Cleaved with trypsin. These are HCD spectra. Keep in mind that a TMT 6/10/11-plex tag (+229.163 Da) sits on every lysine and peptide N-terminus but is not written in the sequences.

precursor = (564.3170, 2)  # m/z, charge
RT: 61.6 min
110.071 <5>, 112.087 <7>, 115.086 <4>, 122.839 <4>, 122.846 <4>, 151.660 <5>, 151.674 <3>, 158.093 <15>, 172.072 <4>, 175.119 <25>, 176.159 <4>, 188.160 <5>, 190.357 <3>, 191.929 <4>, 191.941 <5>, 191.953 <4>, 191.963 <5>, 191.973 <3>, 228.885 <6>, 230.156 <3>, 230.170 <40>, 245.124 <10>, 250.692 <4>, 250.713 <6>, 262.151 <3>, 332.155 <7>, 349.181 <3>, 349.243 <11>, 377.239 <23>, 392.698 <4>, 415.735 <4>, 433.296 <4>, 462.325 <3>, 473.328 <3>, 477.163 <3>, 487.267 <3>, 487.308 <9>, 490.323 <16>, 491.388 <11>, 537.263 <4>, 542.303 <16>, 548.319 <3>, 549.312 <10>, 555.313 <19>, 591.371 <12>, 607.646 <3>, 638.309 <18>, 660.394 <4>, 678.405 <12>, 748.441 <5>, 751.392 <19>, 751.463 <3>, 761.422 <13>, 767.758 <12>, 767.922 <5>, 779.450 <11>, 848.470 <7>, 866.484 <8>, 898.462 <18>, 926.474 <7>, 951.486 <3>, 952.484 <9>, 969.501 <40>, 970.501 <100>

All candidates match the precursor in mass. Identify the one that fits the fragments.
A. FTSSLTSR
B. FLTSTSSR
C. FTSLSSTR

B, that is, FLTSTSSR. Compare the matched b and y ions: 5 for A, 12 for B and 4 for C.

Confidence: confident
Assigned peaks: 175.119 y(1), 262.151 y(2), 349.181 y(3), 537.263 y(5), 638.309 y(6), 751.392 y(7), 377.239 b(1), 490.323 b(2), 591.371 b(3), 678.405 b(4), 779.450 b(5), 866.484 b(6), 158.093 y(1)-NH3, 245.124 y(2)-NH3, 332.155 y(3)-NH3, 660.394 b(4)-H2O, 848.470 b(6)-H2O, 349.243 a(1), 462.325 a(2), 555.313 precursor-H2O(2+), 112.087 Imm-R-NH3, 230.170 intact tag